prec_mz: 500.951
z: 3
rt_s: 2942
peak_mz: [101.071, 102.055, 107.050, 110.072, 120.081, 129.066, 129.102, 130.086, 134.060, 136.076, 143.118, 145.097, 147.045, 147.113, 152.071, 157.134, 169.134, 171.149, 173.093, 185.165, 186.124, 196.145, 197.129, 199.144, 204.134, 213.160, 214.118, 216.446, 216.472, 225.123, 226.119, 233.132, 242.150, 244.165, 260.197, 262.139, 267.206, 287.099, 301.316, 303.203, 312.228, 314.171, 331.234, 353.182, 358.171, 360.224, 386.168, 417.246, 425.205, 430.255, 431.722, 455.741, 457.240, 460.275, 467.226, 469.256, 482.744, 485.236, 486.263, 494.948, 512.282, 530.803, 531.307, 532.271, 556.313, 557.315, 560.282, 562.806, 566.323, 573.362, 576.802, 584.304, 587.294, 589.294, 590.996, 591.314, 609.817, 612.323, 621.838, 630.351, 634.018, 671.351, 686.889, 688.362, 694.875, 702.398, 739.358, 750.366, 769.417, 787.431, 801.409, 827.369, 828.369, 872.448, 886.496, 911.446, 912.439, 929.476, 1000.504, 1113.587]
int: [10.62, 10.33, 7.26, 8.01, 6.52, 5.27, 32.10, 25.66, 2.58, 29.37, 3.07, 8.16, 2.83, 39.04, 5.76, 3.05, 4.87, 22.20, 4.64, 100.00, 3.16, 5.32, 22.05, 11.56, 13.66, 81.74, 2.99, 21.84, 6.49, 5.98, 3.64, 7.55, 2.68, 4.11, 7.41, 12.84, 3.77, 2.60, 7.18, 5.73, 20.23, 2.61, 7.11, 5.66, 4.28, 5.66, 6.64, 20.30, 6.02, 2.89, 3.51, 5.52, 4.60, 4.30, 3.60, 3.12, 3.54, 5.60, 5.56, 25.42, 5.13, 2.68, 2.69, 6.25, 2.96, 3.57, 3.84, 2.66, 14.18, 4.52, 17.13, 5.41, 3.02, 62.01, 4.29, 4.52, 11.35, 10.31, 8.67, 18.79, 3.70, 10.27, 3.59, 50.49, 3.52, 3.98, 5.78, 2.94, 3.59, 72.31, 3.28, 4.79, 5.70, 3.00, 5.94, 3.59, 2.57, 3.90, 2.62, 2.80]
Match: QLQARTTELEALK
Confidence: 0.99
Next best: -
Mods: none | Chemical formula: C64H113N19O22 | Calculated monoisotopic mass: 1499.8308 Da | Share of listed intensity explained: 26% | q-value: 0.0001 | Protein: Neurofilament heavy polypeptide (Nefh, P19246) | Measured neutral mass: 1499.831 Da
Matched peaks: 101.071 [a1]; 102.055 [immonium E]; 129.102 [y1-18]; 130.086 [y1-17]; 147.113 [y1]; 225.123 [b2-17]; 242.150 [b2]; 260.197 [y2]; 314.171 [int(LEA)]; 331.234 [y3]; 353.182 [b3-17]; 455.741 [b8-18^2]; 460.275 [y4]; 494.948 [precursor-18^3]; 512.282 [b9-18^2]; 530.803 [y9^2]; 531.307 [y9^2 13C]; 557.315 [y10-18^2]; 566.323 [y10^2]; 573.362 [y5]; 576.802 [b10-18^2]; 612.323 [b11-18^2]; 621.838 [y11-17^2]; 630.351 [y11^2]; 686.889 [y12^2]; 702.398 [y6]; 886.496 [y8-18]
Further peaks fit a co-eluting peptide: LVVVGDGGVGK (2+), giving 204.134 [y2]; 213.160 [b2]; 303.203 [y3]; 312.228 [b3]; 360.224 [y4]; 417.246 [y5]; 532.271 [y6]; 589.294 [y7]; 688.362 [y8]; 787.431 [y9]

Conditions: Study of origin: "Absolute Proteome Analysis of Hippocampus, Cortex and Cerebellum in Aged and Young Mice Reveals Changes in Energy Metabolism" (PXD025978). The sample is from Mus musculus. The sample: strain: C57BL/10J; extract: SDS lysate, MED FASP LysC and trypsin digest. Digest: trypsin. Instrument: Q Exactive HF, HCD.